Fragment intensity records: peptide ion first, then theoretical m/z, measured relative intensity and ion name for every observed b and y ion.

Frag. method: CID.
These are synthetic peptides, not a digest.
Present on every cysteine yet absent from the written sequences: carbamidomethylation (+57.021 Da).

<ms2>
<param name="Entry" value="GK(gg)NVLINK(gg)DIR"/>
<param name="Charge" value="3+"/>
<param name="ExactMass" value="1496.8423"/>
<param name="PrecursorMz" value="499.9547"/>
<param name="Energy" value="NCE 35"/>
<productMz>175.119 257.143 288.203 300.167 313.685 323.188 370.227 380.209 403.230 414.210 427.248 436.751 493.293 513.278 542.827 548.317 599.849 605.831 626.362 645.368 662.373 720.918 739.446 759.411 853.489 872.495 985.579</productMz>
<I>0.074 0.025 0.975 0.198 0.025 0.086 0.025 0.296 0.185 0.037 0.025 0.210 0.568 0.099 0.049 0.148 0.494 1.000 0.370 0.123 0.062 0.025 0.259 0.272 0.049 0.111 0.025</I>
<ann>"y1" "b4^2" "y2" "b2" "b5^2" "y4^2" "b6^2" "y5^2" "y3" "b3" "b7^2" "y6^2" "y7^2" "b4" "y8^2" "b8^2" "y9^2" "b9^2" "b5" "y4" "b10^2" "y10^2" "b6" "y5" "b7" "y6" "y7"</ann>
</ms2>

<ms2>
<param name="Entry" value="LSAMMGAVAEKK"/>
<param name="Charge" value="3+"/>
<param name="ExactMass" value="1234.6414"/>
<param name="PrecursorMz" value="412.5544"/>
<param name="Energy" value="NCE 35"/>
<productMz>201.123 275.208 287.682 351.711 403.201 417.231 475.287 482.751 518.270 561.786 574.356 662.300 702.414 761.368</productMz>
<I>0.130 0.050 0.010 0.020 0.050 0.020 0.040 0.140 1.000 0.990 0.020 0.020 0.020 0.010</I>
<ann>"b2" "y2" "y5^2" "y7^2" "b4" "y8^2" "y4" "y9^2" "y10^2" "y11^2" "y5" "b7" "y7" "b8"</ann>
</ms2>

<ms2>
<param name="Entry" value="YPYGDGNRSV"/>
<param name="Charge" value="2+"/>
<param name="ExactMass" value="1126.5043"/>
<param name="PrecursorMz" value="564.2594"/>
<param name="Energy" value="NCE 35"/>
<productMz>205.118 261.123 361.219 424.187 434.201 462.204 475.262 481.208 482.728 505.720 532.284 596.235 647.311 704.332 867.396 964.448</productMz>
<I>0.010 0.130 0.020 0.090 0.180 0.040 0.020 0.020 1.000 0.050 0.220 0.070 0.090 0.460 0.390 0.050</I>
<ann>"y2" "b2" "y3" "b3" "y8^2" "b8^2" "y4" "b4" "y9^2" "b9^2" "y5" "b5" "y6" "y7" "y8" "y9"</ann>
</ms2>

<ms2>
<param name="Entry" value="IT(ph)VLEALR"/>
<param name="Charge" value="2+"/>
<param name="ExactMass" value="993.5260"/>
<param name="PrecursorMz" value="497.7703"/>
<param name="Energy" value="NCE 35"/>
<productMz>175.119 244.645 288.203 295.105 301.187 350.721 359.240 394.174 441.228 488.283 507.258 601.367 636.300 700.435 707.338 820.422 881.449</productMz>
<I>0.120 0.080 0.130 0.120 0.030 0.040 0.100 0.130 0.140 1.000 0.030 0.250 0.050 0.360 0.050 0.040 0.080</I>
<ann>"y1" "y4^2" "y2" "b2" "y5^2" "y6^2" "y3" "b3" "y7^2" "y4" "b4" "y5" "b5" "y6" "b6" "b7" "y7"</ann>
</ms2>

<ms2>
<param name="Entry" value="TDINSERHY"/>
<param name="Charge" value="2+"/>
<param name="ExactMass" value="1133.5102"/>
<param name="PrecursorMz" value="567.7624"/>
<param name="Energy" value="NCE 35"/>
<productMz>182.081 217.082 302.646 319.140 330.166 346.162 403.183 408.696 444.209 459.725 475.241 477.225 517.239 531.241 604.284 660.284 691.316 805.359 816.385 918.443 953.444</productMz>
<I>0.020 0.060 0.010 0.060 0.040 0.020 0.100 0.020 0.020 1.000 0.190 0.340 0.100 0.010 0.100 0.020 0.300 0.370 0.150 0.080 0.070</I>
<ann>"y1" "b2" "y4^2" "y2" "b3" "y5^2" "y6^2" "b7^2" "b4" "y7^2" "y3" "b8^2" "y8^2" "b5" "y4" "b6" "y5" "y6" "b7" "y7" "b8"</ann>
</ms2>

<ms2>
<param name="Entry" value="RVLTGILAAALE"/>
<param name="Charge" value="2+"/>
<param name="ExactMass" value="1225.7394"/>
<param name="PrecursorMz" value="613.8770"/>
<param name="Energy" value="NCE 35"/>
<productMz>256.177 261.145 332.182 369.261 403.219 412.771 448.290 470.309 474.256 483.808 540.350 587.340 640.414 753.498 824.535 858.493 895.572 966.609 1079.693</productMz>
<I>0.010 0.100 0.050 0.020 0.040 0.070 0.280 0.050 0.070 1.000 0.850 0.060 0.080 0.080 0.120 0.020 0.180 0.450 0.030</I>
<ann>"b2" "y2" "y3" "b3" "y4" "b8^2" "b9^2" "b4" "y5" "b10^2" "b11^2" "y6" "b6" "b7" "b8" "y9" "b9" "b10" "b11"</ann>
</ms2>

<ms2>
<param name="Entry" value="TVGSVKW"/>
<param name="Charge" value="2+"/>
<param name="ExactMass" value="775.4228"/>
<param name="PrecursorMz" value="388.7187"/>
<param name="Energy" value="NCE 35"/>
<productMz>201.123 205.097 432.261 444.245 519.293 572.340 576.314</productMz>
<I>0.340 0.070 0.020 0.020 0.020 0.060 1.000</I>
<ann>"b2" "y1" "y3" "b5" "y4" "b6" "y5"</ann>
</ms2>

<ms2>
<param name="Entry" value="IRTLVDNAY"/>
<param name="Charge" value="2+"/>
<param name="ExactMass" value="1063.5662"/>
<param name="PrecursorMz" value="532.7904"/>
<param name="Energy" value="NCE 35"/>
<productMz>182.081 253.118 270.192 349.713 367.161 371.240 406.735 442.253 482.188 484.324 581.257 583.393 698.420 795.388 812.462 883.500</productMz>
<I>0.380 0.150 0.060 0.020 0.040 0.020 0.070 0.970 0.210 0.120 0.060 0.550 0.140 0.100 0.200 1.000</I>
<ann>"y1" "y2" "b2" "b6^2" "y3" "b3" "b7^2" "b8^2" "y4" "b4" "y5" "b5" "b6" "y7" "b7" "b8"</ann>
</ms2>

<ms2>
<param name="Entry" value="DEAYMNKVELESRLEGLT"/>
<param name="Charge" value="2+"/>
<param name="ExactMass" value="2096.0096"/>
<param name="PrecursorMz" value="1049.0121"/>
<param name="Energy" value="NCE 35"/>
<productMz>316.114 479.177 532.298 597.279 610.218 661.800 687.385 688.399 724.261 744.407 775.431 783.367 809.927 839.909 852.356 891.459 904.473 926.977 932.941 951.424 989.483 991.499 1017.557 1080.467 1146.600 1193.551 1245.668 1322.593 1373.763 1409.625 1487.806 1565.726 1618.847 1678.811 1781.910</productMz>
<I>0.060 0.090 0.010 0.010 0.060 0.010 0.030 0.080 0.050 0.040 0.510 0.120 0.080 0.110 0.060 0.120 1.000 0.340 0.160 0.310 0.760 0.550 0.570 0.140 0.820 0.080 0.750 0.120 0.250 0.020 0.280 0.050 0.140 0.030 0.020</I>
<ann>"b3" "b4" "y5" "b10^2" "b5" "b11^2" "y12^2" "y6" "b6" "y13^2" "y7" "b13^2" "y14^2" "b14^2" "b7" "y15^2" "y8" "y16^2" "b16^2" "b8" "b17^2" "y17^2" "y9" "b9" "y10" "b10" "y11" "b11" "y12" "b12" "y13" "b13" "y14" "b14" "y15"</ann>
</ms2>

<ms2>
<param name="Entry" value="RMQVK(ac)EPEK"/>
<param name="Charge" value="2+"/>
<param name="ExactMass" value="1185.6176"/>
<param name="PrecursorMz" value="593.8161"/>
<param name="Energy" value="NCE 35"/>
<productMz>258.142 276.155 336.682 343.194 373.208 407.716 416.207 502.251 515.276 515.766 672.356 685.381 771.425 814.424 899.483 911.477 1030.524 1040.519</productMz>
<I>0.040 0.030 0.040 0.020 0.440 0.010 0.040 0.030 0.100 0.020 0.050 0.230 0.030 1.000 0.010 0.010 0.030 0.300</I>
<ann>"b4^2" "y2" "y5^2" "b5^2" "y3" "b6^2" "b3" "y4" "b4" "y8^2" "y5" "b5" "y6" "b6" "y7" "b7" "y8" "b8"</ann>
</ms2>

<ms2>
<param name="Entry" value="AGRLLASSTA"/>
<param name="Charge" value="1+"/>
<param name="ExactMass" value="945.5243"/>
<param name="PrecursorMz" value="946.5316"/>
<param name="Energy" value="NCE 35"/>
<productMz>285.167 365.167 398.251 511.335 549.288 582.372 662.372 669.404 756.436 818.473 857.484 875.495</productMz>
<I>0.030 0.010 0.040 0.060 0.020 0.070 0.010 0.050 0.110 0.130 0.260 1.000</I>
<ann>"b3" "y4" "b4" "b5" "y6" "b6" "y7" "b7" "b8" "y8" "b9" "y9"</ann>
</ms2>

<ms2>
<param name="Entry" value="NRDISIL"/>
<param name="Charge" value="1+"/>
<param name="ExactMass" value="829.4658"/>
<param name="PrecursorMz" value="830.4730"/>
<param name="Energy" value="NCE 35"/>
<productMz>271.151 332.218 386.178 499.262 586.294 699.378 716.430</productMz>
<I>0.100 0.020 0.660 0.120 0.360 1.000 0.260</I>
<ann>"b2" "y3" "b3" "b4" "b5" "b6" "y6"</ann>
</ms2>

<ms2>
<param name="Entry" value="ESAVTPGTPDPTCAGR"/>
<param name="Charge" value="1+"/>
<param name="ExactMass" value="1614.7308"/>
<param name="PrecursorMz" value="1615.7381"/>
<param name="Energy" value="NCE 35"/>
<productMz>661.309 873.388 1128.510 1229.558 1328.626 1399.663 1486.695</productMz>
<I>1.000 0.020 0.050 0.010 0.010 0.020 0.120</I>
<ann>"y6" "y8" "y11" "y12" "y13" "y14" "y15"</ann>
</ms2>

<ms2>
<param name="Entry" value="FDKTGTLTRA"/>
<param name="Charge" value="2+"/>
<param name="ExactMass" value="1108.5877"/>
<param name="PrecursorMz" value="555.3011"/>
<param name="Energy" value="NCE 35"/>
<productMz>246.156 263.103 347.204 391.198 424.253 432.727 460.288 481.767 492.245 510.777 549.267 561.336 618.357 650.314 719.405 763.398 847.500 864.446 962.527</productMz>
<I>0.010 0.030 0.090 0.150 0.910 0.020 0.120 0.210 0.240 0.680 0.040 0.060 0.640 0.050 1.000 0.060 0.080 0.020 0.010</I>
<ann>"y2" "b2" "y3" "b3" "y8^2" "b8^2" "y4" "y9^2" "b4" "b9^2" "b5" "y5" "y6" "b6" "y7" "b7" "y8" "b8" "y9"</ann>
</ms2>